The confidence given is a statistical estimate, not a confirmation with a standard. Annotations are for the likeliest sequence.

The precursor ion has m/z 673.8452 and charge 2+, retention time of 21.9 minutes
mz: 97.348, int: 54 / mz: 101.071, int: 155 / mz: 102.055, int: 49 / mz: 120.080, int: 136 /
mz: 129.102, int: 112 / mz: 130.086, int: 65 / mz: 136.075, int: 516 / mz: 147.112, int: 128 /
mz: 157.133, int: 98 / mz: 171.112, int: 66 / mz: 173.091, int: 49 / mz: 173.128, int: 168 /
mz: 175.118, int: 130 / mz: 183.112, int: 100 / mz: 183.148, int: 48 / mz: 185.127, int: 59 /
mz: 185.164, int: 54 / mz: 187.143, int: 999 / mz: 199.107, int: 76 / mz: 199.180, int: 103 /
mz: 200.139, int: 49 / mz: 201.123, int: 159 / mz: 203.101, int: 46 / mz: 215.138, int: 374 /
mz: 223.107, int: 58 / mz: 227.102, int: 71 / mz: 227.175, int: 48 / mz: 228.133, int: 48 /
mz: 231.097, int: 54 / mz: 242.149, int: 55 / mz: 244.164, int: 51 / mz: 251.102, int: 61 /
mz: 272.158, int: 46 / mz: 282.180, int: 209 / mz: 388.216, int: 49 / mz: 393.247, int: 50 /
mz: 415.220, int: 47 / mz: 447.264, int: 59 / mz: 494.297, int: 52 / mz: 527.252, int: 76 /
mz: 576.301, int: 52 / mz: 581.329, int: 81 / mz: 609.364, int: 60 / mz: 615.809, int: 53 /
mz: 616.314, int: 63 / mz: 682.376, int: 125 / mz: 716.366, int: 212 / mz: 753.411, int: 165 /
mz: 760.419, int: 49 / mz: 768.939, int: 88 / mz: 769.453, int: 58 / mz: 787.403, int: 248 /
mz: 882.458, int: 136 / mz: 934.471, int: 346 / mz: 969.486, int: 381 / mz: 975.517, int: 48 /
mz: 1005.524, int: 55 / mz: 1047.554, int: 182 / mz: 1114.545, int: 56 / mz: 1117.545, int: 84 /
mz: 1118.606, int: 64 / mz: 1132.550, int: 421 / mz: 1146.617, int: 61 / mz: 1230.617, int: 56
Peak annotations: 147.112 [y1+]; 393.247 [y3+]; 494.297 [y4+]; 581.329 [y5+]; 682.376 [y6+]; 753.411 [y7+]; 882.458 [y8+]; 969.486 [y9+]; 1132.550 [y10+]; 215.138 [b2+]; 129.102 [y1-H2O+]; 130.086 [y1-NH3+]; 1114.545 [y10-H2O+]; 187.143 [a2+]; 173.091 [internal-AT]; 223.107 [internal-YS-CO]; 251.102 [internal-YS]; 102.055 [E immonium]; 120.080 [F immonium]; 136.075 [Y immonium]
Best hit: TLYSEATSTFVK
Reliability: 0.99
PTMs: none; Elemental formula: C61H95N13O21; Mass error: -0.5 ppm; Intensity explained: 50%; Cleavages seen: 9 of 11; Taxon: Canis lupus; Neutral mass: 1345.676 Da
Likely also present: VTVLFAGQNIER (2+), giving 175.118 [y1+]; 201.123 [b2+]; 716.366 [y6+]; 787.403 [y7+]; 934.471 [y8+]; 1047.554 [y9+]; 1146.617 [y10+]

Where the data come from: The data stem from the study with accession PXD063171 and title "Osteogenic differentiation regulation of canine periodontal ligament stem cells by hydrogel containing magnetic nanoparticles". Source organism: Canis lupus lupus. Cleavage enzyme: trypsin. Instrument used: Q Exactive.